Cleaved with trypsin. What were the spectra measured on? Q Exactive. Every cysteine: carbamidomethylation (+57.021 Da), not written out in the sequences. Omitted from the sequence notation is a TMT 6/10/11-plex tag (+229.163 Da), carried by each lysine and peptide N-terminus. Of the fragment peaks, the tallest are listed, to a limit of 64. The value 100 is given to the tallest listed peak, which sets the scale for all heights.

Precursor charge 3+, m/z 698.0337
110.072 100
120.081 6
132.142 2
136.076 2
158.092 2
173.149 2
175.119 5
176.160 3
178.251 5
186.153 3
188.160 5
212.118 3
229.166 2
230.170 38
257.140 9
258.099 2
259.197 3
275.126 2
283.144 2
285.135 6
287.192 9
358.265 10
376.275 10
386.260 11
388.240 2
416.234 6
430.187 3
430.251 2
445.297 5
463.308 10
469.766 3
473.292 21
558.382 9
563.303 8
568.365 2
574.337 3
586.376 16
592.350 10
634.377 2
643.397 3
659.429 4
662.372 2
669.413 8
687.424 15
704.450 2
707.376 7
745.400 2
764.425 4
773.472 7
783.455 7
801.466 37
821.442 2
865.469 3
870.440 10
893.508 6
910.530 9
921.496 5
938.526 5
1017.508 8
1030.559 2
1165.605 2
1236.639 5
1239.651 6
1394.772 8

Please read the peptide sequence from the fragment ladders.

Charge 3+ and m/z 698.0337 put the neutral mass of the precursor at 2091.079 Da.

With water plus a proton (19.018) as the starting point, the y ladder from the C-terminus reads:
y1 376.275: +357.257 = K(+229.16)
y2 463.308: +87.033 = S
y3 592.350: +129.042 = E
y4 707.376: +115.026 = D
y5 870.440: +163.064 = Y
y6 1017.508: +147.068 = F
From the last y ion to the whole peptide (MH+): 1074.58 = a stretch that the mass alone does not identify

b series read N-terminus first; origin at a proton (1.007):
b1 287.192: +286.185 = G with the terminal +229.16
b2 386.260: +99.068 = V
b3 473.292: +87.032 = S
b4 586.376: +113.084 = L/I
b5 687.424: +101.048 = T
b6 801.466: +114.042 = N
b7 938.526: +137.060 = H

From b 938.526, y 1017.508 and the neutral mass: 137.06 = H

Peptide: GVSLTNHHFYDESK | calculated mass: 2091.079 Da. Telling L from I takes more than these masses.

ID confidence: 99%
Peaks accounted for: 376.275 = y1; 463.308 = y2; 592.350 = y3; 707.376 = y4; 870.440 = y5; 1017.508 = y6; 287.192 = b1; 386.260 = b2; 473.292 = b3; 586.376 = b4; 687.424 = b5; 801.466 = b6; 938.526 = b7; 469.766 = b7^2+; 574.337 = y3-H2O; 568.365 = b4-H2O; 669.413 = b5-H2O; 783.455 = b6-H2O; 921.496 = b7-NH3; 259.197 = a1; 358.265 = a2; 445.297 = a3; 558.382 = a4; 659.429 = a5; 773.472 = a6; 910.530 = a7; 257.140 = HF-CO internal; 275.126 = HH internal; 285.135 = HF internal; 110.072 = Imm-H; 120.081 = Imm-F; 136.076 = Imm-Y; 230.170 = cleaved tag